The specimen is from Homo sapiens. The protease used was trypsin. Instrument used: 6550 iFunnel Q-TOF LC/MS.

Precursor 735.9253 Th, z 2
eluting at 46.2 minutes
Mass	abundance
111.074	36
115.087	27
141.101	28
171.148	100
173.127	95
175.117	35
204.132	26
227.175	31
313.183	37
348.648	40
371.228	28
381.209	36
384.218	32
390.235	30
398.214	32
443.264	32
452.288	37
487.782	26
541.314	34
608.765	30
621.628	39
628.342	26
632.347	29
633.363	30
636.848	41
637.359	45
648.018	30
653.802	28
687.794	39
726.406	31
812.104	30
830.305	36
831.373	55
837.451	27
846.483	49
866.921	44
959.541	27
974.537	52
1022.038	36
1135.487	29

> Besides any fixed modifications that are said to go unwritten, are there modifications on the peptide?
Reportable modification: yes; carbamidomethylation on C9.

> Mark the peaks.
171.148 a2 | 175.117 y1 | 313.183 b3 | 384.218 b4 | 628.342 y11-NH3++ | 632.347 y5 | 636.848 y11++ | 726.406 b7 | 846.483 y7 | 974.537 y8

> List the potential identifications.
* VVNALQTLC[Carbamidomethyl]ALIR (0.99)

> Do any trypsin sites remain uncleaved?
Zero.

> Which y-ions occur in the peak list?
y1, y5, y7, y8 and y11.